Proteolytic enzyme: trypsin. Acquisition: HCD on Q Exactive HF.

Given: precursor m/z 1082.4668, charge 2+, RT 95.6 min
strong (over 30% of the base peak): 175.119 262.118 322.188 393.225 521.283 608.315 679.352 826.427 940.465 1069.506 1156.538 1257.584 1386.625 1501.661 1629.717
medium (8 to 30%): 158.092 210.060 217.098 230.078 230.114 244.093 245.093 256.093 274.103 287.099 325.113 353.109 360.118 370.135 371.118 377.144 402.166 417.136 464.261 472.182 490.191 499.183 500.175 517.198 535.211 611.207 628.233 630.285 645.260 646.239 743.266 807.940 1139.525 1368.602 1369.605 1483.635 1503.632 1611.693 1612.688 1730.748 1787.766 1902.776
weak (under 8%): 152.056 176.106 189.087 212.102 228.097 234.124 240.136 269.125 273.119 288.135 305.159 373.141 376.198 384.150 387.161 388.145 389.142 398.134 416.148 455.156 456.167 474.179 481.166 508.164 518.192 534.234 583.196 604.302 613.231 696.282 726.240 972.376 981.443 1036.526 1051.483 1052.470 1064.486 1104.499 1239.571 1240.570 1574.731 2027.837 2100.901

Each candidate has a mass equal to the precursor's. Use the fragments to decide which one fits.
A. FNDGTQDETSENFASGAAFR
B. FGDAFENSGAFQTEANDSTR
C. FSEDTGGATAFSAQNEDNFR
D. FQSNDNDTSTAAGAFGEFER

A fits best.

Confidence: secure, 99%
Fragment assignments: 158.092 (y1-NH3), 175.119 (y1), 189.087 (internal TS), 212.102 (internal TQ-H2O), 230.078 (internal ND), 230.114 (internal TQ), 234.124 (a2), 244.093 (internal QD), 245.093 (b2-NH3), 256.093 (internal DGT-H2O), 262.118 (b2), 274.103 (internal DGT), 287.099 (internal NDG), 305.159 (y2-NH3), 322.188 (y2), 360.118 (b3-NH3), 376.198 (y3-NH3), 377.144 (b3), 388.145 (internal NDGT), 393.225 (y3), 417.136 (b4-NH3), 464.261 (y4), 517.198 (b5-H2O), 518.192 (b5-NH3), 521.283 (y5), 535.211 (b5), 608.315 (y6), 645.260 (b6-H2O), 646.239 (b6-NH3), 679.352 (y7), 826.427 (y8), 940.465 (y9), 1051.483 (y10-H2O), 1052.470 (y10-NH3), 1069.506 (y10), 1139.525 (y11-NH3), 1156.538 (y11), 1239.571 (y12-H2O), 1240.570 (y12-NH3), 1257.584 (y12), 1368.602 (y13-H2O), 1369.605 (y13-NH3), 1386.625 (y13), 1483.635 (y14-H2O), 1501.661 (y14), 1611.693 (y15-H2O), 1612.688 (y15-NH3), 1629.717 (y15), 1730.748 (y16), 1787.766 (y17)